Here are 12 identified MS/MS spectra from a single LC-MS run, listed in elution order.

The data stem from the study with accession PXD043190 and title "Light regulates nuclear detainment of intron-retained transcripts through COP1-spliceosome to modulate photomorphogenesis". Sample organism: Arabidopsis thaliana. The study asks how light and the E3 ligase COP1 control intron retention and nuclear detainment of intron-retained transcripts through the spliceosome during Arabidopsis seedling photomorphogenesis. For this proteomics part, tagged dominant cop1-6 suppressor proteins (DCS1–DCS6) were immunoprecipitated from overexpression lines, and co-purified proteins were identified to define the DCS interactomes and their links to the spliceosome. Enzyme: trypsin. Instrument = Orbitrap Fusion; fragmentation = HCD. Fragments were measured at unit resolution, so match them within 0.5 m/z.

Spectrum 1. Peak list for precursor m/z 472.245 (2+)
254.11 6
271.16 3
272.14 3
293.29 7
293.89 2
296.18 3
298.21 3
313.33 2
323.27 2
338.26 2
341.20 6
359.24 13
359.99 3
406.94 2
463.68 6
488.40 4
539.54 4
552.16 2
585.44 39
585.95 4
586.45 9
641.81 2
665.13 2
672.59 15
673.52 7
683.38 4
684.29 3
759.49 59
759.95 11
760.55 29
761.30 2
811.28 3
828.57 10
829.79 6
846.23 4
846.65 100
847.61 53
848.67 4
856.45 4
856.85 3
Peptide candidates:
  PSSSPEAIR [confident]
PTMs: none
Monoisotopic mass: 942.4771 Da
Observed mass: 942.475 Da
Stretches of unproven order: E6-R9
Assignments:
| m/z | ion |
|---|---|
| 254.11 | b3-18 |
| 272.14 | b3 |
| 359.24 | y3 or b4 |
| 488.40 | y4 |
| 585.44 | y5 |
| 672.59 | y6 |
| 673.52 | y6 isotope |
| 759.49 | y7 |
| 828.57 | y8-18 |
| 846.65 | y8 |
| 847.61 | y8 isotope |

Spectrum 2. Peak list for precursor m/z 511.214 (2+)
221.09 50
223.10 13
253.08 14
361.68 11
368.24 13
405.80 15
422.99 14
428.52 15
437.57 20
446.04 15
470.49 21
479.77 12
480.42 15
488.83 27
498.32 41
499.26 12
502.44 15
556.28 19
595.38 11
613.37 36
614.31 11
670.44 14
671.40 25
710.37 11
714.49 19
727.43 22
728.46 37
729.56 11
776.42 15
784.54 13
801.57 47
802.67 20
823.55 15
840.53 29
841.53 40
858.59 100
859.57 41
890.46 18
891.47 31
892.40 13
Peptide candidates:
  YGSTDHDNL [confident]
PTMs: none
Monoisotopic mass: 1020.4149 Da
Observed mass: 1020.413 Da
Stretches of unproven order: H6-D7
Assignments:
| m/z | ion |
|---|---|
| 221.09 | b2 |
| 498.32 | y4 |
| 499.26 | y4 isotope |
| 502.44 | p-18^2 |
| 595.38 | y5-18 |
| 613.37 | y5 |
| 614.31 | y5 isotope |
| 714.49 | y6 |
| 776.42 | b7 |
| 801.57 | y7 |
| 802.67 | y7 isotope |
| 858.59 | y8 |
| 859.57 | y8 isotope |
| 890.46 | b8 |

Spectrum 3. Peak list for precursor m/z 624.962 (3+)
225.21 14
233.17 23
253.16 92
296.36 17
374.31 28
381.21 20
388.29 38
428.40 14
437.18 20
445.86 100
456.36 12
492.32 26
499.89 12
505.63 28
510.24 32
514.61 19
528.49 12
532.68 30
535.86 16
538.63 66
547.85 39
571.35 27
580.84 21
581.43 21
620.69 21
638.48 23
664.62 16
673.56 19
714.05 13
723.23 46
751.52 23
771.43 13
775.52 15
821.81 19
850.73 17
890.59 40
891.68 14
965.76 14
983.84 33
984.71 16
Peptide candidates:
  DHQEAGHDPTEKPVVVD [confident]
PTMs: none
Monoisotopic mass: 1871.8650 Da
Observed mass: 1871.864 Da
Stretches of unproven order: D1-H2, G6-H7, P9-K12, P13-V14, V16-D17
Assignments:
| m/z | ion |
|---|---|
| 225.21 | a2 |
| 233.17 | y2 |
| 253.16 | b2 |
| 381.21 | b3 |
| 388.29 | b7^2 |
| 445.86 | b8^2 |
| 492.32 | y9^2 or b4-18 |
| 510.24 | b4 |
| 528.49 | y5 |
| 535.86 | b10-18^2 |
| 547.85 | b15^3 |
| 580.84 | b16^3 or y16-18^3 |
| 581.43 | b5 |
| 673.56 | b12^2 or y13-18^2 |
| 771.43 | b14^2 |
| 775.52 | b7 |
| 890.59 | b8 |
| 891.68 | b8 isotope |
| 983.84 | y9 |
| 984.71 | y9 isotope |

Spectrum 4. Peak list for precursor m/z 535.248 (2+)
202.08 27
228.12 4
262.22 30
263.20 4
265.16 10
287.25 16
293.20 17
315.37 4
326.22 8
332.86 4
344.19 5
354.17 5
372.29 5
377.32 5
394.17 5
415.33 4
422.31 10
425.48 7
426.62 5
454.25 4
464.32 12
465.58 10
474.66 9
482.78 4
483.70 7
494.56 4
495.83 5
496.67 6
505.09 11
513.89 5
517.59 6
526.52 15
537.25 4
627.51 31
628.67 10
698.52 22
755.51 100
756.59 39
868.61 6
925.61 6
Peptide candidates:
  SGGLGAYSDSR [confident]
PTMs: none
Monoisotopic mass: 1068.4836 Da
Observed mass: 1068.481 Da
Stretches of unproven order: S1-G2, S10-R11
Assignments:
| m/z | ion |
|---|---|
| 202.08 | b3 |
| 262.22 | y2 |
| 287.25 | a4 |
| 315.37 | b4 |
| 372.29 | b5 |
| 377.32 | y3 |
| 415.33 | a6 |
| 425.48 | b6-18 |
| 464.32 | y4 |
| 526.52 | p-18^2 |
| 627.51 | y5 |
| 628.67 | y5 isotope |
| 698.52 | y6 |
| 755.51 | y7 |
| 756.59 | y7 isotope |
| 868.61 | y8 |
| 925.61 | y9 |

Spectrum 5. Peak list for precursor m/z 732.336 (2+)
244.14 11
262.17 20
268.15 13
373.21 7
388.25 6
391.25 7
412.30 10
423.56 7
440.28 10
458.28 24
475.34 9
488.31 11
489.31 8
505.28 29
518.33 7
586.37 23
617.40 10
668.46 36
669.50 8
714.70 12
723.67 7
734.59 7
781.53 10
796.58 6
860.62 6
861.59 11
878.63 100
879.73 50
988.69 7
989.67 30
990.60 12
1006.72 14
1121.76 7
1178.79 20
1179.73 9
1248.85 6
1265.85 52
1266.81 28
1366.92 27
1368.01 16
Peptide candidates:
  PTSGDQPLYNEDK [confident]
PTMs: none
Monoisotopic mass: 1462.6576 Da
Observed mass: 1462.657 Da
Stretches of unproven order: D12-K13
Assignments:
| m/z | ion |
|---|---|
| 262.17 | y2 |
| 268.15 | b3-18 |
| 373.21 | y3-18 |
| 391.25 | y3 |
| 440.28 | b5-18 |
| 458.28 | b5 |
| 488.31 | y4-17 |
| 505.28 | y4 |
| 586.37 | b6 |
| 668.46 | y5 |
| 669.50 | y5 isotope |
| 723.67 | p-18^2 |
| 781.53 | y6 |
| 796.58 | b8 |
| 860.62 | y7-18 |
| 861.59 | y7-17 |
| 878.63 | y7 |
| 879.73 | y7 isotope |
| 988.69 | y8-18 |
| 989.67 | y8-17 |
| 990.60 | y8-17 isotope |
| 1006.72 | y8 |
| 1121.76 | y9 |
| 1178.79 | y10 |
| 1179.73 | y10 isotope |
| 1248.85 | y11-17 |
| 1265.85 | y11 |
| 1266.81 | y11 isotope |
| 1366.92 | y12 |
| 1368.01 | y12 isotope |

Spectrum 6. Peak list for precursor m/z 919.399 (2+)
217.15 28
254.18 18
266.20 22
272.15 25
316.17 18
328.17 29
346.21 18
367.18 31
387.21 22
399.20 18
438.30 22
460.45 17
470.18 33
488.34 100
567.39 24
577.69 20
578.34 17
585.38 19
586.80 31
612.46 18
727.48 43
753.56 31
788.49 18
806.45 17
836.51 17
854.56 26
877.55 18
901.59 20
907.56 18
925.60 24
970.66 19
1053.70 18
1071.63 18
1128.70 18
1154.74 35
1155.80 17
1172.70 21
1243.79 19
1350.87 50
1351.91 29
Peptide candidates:
  AAEDTPPATASSDSSSTTAA [probable]
PTMs: none
Monoisotopic mass: 1836.7861 Da
Observed mass: 1836.783 Da
Stretches of unproven order: A1-E3, P7-A8, S11-A20
Assignments:
| m/z | ion |
|---|---|
| 254.18 | b3-18 |
| 272.15 | b3 |
| 387.21 | b4 |
| 460.45 | a5 |
| 470.18 | b5-18 |
| 488.34 | b5 |
| 567.39 | b6-18 |
| 585.38 | b6 |
| 753.56 | b8 |
| 836.51 | b9-18 |
| 854.56 | b9 |
| 907.56 | b10-18 |
| 925.60 | b10 |
| 1071.63 | a12 |
| 1350.87 | y15 |
| 1351.91 | y15 isotope |

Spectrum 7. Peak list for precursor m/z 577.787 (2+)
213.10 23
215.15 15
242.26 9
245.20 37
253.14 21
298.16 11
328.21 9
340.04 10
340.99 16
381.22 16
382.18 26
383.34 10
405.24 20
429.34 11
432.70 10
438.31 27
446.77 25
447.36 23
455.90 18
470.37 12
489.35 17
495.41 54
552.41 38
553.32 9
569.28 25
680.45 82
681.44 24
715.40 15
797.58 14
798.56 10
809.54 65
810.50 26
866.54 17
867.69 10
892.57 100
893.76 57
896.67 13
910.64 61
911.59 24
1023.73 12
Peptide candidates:
  HDELGQETLL [confident]
PTMs: none
Monoisotopic mass: 1153.5615 Da
Observed mass: 1153.559 Da
Stretches of unproven order: H1-D2
Assignments:
| m/z | ion |
|---|---|
| 245.20 | y2 |
| 253.14 | b2 |
| 340.99 | b6^2 |
| 382.18 | b3 |
| 383.34 | b3 isotope |
| 495.41 | b4 |
| 552.41 | b5 |
| 553.32 | b5 isotope |
| 680.45 | b6 |
| 681.44 | b6 isotope |
| 809.54 | b7 |
| 810.50 | b7 isotope |
| 892.57 | b8-18 |
| 893.76 | b8-18 isotope |
| 910.64 | b8 |
| 911.59 | b8 isotope |
| 1023.73 | b9 |

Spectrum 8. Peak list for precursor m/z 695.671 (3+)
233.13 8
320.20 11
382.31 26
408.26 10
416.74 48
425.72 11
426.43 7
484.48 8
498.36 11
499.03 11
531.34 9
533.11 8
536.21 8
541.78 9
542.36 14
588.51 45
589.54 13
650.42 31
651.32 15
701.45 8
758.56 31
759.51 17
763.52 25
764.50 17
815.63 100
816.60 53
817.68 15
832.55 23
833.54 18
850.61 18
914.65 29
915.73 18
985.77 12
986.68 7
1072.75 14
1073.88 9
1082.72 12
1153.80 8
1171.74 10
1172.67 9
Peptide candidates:
  HEDPGNISYSAVGGLGDQIR [confident]
PTMs: none
Monoisotopic mass: 2083.9923 Da
Observed mass: 2083.991 Da
Stretches of unproven order: H1-D3, P4-N6, D17-R20
Assignments:
| m/z | ion |
|---|---|
| 382.31 | b3 |
| 484.48 | y10-18^2 |
| 531.34 | y4 |
| 588.51 | y5 |
| 589.54 | y5 isotope |
| 650.42 | b6 |
| 651.32 | b6 isotope |
| 701.45 | y6 |
| 758.56 | y7 |
| 759.51 | y7 isotope |
| 763.52 | b7 |
| 815.63 | y8 |
| 816.60 | y8 isotope |
| 832.55 | b8-18 |
| 850.61 | b8 |
| 914.65 | y9 |
| 915.73 | y9 isotope |
| 985.77 | y10 |
| 986.68 | y10 isotope |
| 1072.75 | y11 |
| 1073.88 | y11 isotope |
| 1153.80 | b11-18 |
| 1171.74 | b11 |
| 1172.67 | b11 isotope |

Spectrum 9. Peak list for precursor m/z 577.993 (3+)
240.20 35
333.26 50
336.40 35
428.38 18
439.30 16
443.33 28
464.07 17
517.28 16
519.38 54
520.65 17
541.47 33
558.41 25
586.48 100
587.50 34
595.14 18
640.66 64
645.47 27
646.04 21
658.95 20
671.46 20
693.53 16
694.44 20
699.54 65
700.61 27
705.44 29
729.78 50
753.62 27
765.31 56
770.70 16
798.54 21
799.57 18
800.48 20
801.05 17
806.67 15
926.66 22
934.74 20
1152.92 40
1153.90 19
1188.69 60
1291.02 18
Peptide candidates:
  ARPNFIVQLLHPAAAN [confident]
PTMs: none
Monoisotopic mass: 1730.9580 Da
Observed mass: 1730.957 Da
Stretches of unproven order: A1-N4, P12-A13
Assignments:
| m/z | ion |
|---|---|
| 439.30 | b4 |
| 443.33 | y5 |
| 464.07 | b8^2 |
| 517.28 | y10^2 |
| 520.65 | b9^2 |
| 558.41 | a5 |
| 586.48 | b5 |
| 587.50 | b5 isotope |
| 645.47 | b11^2 |
| 693.53 | y7 |
| 699.54 | b6 |
| 700.61 | b6 isotope |
| 729.78 | b13^2 |
| 765.31 | b14^2 |
| 798.54 | b7 |
| 800.48 | b15^2 |
| 806.67 | y8 |
| 926.66 | b8 |
| 934.74 | y9 |
| 1152.92 | b10 |
| 1153.90 | b10 isotope |

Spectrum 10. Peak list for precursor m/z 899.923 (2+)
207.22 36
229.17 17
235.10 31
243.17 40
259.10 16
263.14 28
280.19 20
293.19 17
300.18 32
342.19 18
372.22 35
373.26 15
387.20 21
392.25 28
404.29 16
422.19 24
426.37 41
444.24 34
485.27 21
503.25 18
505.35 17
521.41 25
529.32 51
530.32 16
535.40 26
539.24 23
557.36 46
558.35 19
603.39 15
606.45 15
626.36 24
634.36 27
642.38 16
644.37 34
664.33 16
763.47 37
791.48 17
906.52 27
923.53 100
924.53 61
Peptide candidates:
  LEEYVEIPSDSGISFN [probable]
PTMs: none
Monoisotopic mass: 1797.8309 Da
Observed mass: 1797.831 Da
Stretches of unproven order: L1-E2, P8-S14, F15-N16
Assignments:
| m/z | ion |
|---|---|
| 243.17 | b2 |
| 263.14 | y2-17 |
| 280.19 | y2 |
| 372.22 | b3 |
| 535.40 | b4 |
| 634.36 | b5 |
| 763.47 | b6 |
| 923.53 | y9 |
| 924.53 | y9 isotope |

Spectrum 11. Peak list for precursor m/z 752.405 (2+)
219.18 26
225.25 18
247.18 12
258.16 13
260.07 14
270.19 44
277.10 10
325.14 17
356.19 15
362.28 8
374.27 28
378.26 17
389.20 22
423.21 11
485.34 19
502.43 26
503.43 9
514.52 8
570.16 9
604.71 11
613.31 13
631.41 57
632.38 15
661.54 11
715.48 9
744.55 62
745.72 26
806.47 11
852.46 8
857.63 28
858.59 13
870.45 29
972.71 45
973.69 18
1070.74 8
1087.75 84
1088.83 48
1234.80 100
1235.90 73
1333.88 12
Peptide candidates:
  GLVFDDLLEQGGLK [confident]
PTMs: none
Monoisotopic mass: 1502.7981 Da
Observed mass: 1502.795 Da
Stretches of unproven order: G1-L2, L13-K14
Assignments:
| m/z | ion |
|---|---|
| 260.07 | y2 |
| 270.19 | b3 |
| 374.27 | y4 |
| 485.34 | y5-17 |
| 502.43 | y5 |
| 503.43 | y5 isotope |
| 514.52 | b5-18 |
| 613.31 | y6-18 |
| 631.41 | y6 |
| 632.38 | y6 isotope |
| 744.55 | y7 |
| 745.72 | y7 isotope |
| 857.63 | y8 |
| 858.59 | y8 isotope |
| 972.71 | y9 |
| 973.69 | y9 isotope |
| 1070.74 | y10-17 |
| 1087.75 | y10 |
| 1088.83 | y10 isotope |
| 1234.80 | y11 |
| 1235.90 | y11 isotope |
| 1333.88 | y12 |

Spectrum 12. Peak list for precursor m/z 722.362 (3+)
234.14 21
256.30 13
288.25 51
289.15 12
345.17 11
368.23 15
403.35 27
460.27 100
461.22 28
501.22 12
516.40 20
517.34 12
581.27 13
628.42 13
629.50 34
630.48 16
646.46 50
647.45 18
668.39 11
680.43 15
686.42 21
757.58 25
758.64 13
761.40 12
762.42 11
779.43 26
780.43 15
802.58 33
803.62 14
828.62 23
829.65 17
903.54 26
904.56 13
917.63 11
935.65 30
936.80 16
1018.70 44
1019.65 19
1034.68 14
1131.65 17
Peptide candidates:
  AGSYSDVVVGVLDTGVWPESK [confident]
PTMs: none
Monoisotopic mass: 2164.0688 Da
Observed mass: 2164.064 Da
Stretches of unproven order: A1-D6, V9-G10, G15-V16, P18-E19, S20-K21
Assignments:
| m/z | ion |
|---|---|
| 234.14 | y2 |
| 460.27 | y4 |
| 461.22 | y4 isotope |
| 581.27 | b6 |
| 628.42 | y5-18 |
| 646.46 | y5 |
| 647.45 | y5 isotope |
| 680.43 | b7 |
| 761.40 | b8-18 |
| 779.43 | b8 |
| 780.43 | b8 isotope |
| 802.58 | y7 |
| 803.62 | y7 isotope |
| 903.54 | y8 |
| 904.56 | y8 isotope |
| 917.63 | b10-18 |
| 935.65 | b10 |
| 936.80 | b10 isotope |
| 1018.70 | y9 |
| 1019.65 | y9 isotope |
| 1034.68 | b11 |
| 1131.65 | y10 |